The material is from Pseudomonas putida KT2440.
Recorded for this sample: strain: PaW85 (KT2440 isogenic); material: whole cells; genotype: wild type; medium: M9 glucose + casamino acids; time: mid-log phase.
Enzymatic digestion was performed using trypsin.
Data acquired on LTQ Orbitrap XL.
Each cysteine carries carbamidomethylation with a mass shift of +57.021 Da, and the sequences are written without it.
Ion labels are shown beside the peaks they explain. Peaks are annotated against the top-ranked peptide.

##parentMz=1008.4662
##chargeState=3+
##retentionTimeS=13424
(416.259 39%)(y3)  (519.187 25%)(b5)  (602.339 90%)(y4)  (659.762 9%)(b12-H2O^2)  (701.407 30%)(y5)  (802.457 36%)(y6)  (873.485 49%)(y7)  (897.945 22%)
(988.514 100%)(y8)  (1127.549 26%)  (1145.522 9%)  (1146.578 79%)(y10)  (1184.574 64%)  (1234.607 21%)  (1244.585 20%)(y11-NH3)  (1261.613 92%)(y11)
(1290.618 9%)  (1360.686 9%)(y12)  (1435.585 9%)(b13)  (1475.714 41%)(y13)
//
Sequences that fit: {"SDCGVFDVSHMTVIDVDGTDATVWLQR": 0.90}
Mods: only the fixed ones
Share of listed intensity explained: 81%
Bonds covered: 12 of 26
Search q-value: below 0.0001
Protein: Aminomethyltransferase (gcvT, Q88CI7)
Protein positions: 42-68
Species: Pseudomonas putida
Measured neutral mass: 3022.377 Da